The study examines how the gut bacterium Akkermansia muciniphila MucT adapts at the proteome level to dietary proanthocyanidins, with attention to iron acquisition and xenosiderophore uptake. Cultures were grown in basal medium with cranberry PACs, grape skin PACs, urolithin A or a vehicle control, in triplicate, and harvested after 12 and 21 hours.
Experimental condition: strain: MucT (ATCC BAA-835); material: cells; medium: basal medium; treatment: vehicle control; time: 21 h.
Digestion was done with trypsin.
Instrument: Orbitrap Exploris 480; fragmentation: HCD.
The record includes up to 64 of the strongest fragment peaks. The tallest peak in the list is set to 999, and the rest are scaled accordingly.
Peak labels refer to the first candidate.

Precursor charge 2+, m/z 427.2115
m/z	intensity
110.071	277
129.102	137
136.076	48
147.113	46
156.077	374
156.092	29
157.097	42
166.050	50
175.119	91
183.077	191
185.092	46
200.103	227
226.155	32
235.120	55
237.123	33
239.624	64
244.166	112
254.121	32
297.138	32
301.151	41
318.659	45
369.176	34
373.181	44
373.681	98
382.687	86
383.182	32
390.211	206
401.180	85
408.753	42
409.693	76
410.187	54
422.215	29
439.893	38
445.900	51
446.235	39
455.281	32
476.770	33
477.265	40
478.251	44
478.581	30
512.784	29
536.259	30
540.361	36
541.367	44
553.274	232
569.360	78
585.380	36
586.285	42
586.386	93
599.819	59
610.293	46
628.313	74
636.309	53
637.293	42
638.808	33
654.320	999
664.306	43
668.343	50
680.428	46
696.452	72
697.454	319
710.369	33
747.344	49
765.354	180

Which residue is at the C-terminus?
The residue is arginine (R).

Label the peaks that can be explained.
136.076 -> immonium Y, 175.119 -> y1, 183.077 -> b2-NH3, 200.103 -> b2, 301.151 -> b3, 318.659 -> y5-H2O++, 373.181 -> y3-NH3, 382.687 -> y6-H2O++, 383.182 -> y6-NH3++, 390.211 -> y3, 553.274 -> y4, 636.309 -> y5-H2O, 637.293 -> y5-NH3, 654.320 -> y5, 765.354 -> y6-NH3

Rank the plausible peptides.
AQTYSQR [0.99]

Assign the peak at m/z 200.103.
At m/z 200.103 the ion is b2, which denotes the first 2 residues (AQ), charge 1+.